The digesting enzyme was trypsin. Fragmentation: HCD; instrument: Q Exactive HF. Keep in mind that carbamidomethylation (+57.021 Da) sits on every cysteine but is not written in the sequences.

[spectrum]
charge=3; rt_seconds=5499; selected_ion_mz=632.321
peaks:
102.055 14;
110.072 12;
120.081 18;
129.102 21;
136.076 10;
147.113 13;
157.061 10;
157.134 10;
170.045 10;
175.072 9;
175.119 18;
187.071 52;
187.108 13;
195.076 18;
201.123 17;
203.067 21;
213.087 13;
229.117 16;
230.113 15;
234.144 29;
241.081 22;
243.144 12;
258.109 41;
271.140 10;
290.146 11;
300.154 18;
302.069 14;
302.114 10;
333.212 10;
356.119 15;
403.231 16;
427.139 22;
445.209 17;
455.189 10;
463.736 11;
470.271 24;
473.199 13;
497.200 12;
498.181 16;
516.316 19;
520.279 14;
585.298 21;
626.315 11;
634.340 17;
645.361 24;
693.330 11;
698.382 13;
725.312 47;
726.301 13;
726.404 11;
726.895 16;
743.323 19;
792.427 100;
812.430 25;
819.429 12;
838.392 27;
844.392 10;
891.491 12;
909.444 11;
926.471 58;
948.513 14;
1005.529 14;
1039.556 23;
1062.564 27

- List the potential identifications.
  QEGEALDLLNNLDHVSK (prob. 99%)

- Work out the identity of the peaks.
  102.055 = imm E, 110.072 = imm H, 129.102 = y1-H2O, 147.113 = y1, 187.071 = int(EG), 187.108 = int(VS), 201.123 = int(LD-CO), 229.117 = int(LD), 230.113 = a2, 234.144 = y2, 241.081 = b2-NH3, 258.109 = b2, 300.154 = int(ALD), 333.212 = y3, 427.139 = b4-NH3, 463.736 = y8++, 470.271 = y4, 497.200 = b5-H2O, 498.181 = b5-NH3, 520.279 = y9++, 585.298 = y5, 626.315 = p-H2O+++, 634.340 = y11++, 698.382 = y6, 725.312 = b7-H2O, 726.301 = b7-NH3, 726.404 = y13++, 743.323 = b7, 812.430 = y7, 819.429 = y15++, 838.392 = b8-H2O, 909.444 = y8-NH3, 926.471 = y8, 1039.556 = y9
Likely interfering peptide: SDGGGVFEILDR (2+), giving 175.119 = y1, 203.067 = b2, 290.146 = y2, 403.231 = y3, 473.199 = b6, 516.316 = y4, 645.361 = y5, 792.427 = y6, 891.491 = y7, 948.513 = y8, 1005.529 = y9, 1062.564 = y10